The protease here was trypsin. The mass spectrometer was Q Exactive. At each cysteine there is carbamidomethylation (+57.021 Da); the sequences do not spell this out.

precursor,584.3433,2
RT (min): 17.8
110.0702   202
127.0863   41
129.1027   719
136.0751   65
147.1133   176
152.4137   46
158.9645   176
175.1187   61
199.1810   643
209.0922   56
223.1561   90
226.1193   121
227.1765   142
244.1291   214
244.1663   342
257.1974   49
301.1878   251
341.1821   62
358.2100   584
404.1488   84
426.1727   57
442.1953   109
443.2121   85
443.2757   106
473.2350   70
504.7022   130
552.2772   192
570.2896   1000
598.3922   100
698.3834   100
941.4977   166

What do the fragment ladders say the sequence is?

The precursor, m/z 584.3433 with charge state 2+, has neutral mass 1166.672 Da.

y series (read from the C-terminus; start 19.018, water plus a proton):
y1 147.1133: +128.0955 = K
y3 301.1878: +154.0745 = possibly G + P
y4 358.2100: +57.0222 = G
y5 473.2350: +115.0250 = perhaps D
y6 570.2896: +97.0546 = P
y7 698.3834: +128.0938 = K
y9 941.4977: +243.1143 = possibly D + K, or G + W, or R + S
From the end of the y ladder to the whole peptide (MH+): 226.18 = perhaps L/I + L/I

b ions read from the N-terminal end; the starting point is a proton (1.007):
b2 227.1765: +226.1692 = perhaps L/I + L/I
b(n) 598.3922: +371.2157 = a gap, not read here

Result: {226.1692}{243.1143}KP{115.0250}G{154.0745}K, incomplete where a mass is shown.

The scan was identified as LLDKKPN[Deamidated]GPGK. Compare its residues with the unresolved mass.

226.1692: LL, 226.168 by calculation
243.1143: DK, 243.122 by calculation
115.0250: N[Deamidated], 115.027 by calculation
154.0745: PG, 154.074 by calculation
Total: 1166.666 Da calculated, 1166.672 Da from the precursor.

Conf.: confident
Labelled peaks: y6 570.2896, y1-H2O 129.1027, a2 199.1810, y4 358.2100, y3 301.1878, internal DK 244.1291, y1 147.1133, y9 941.4977, b2 227.1765, b5 598.3922, y7 698.3834, y5 473.2350, y4-NH3 341.1821, internal KK 257.1974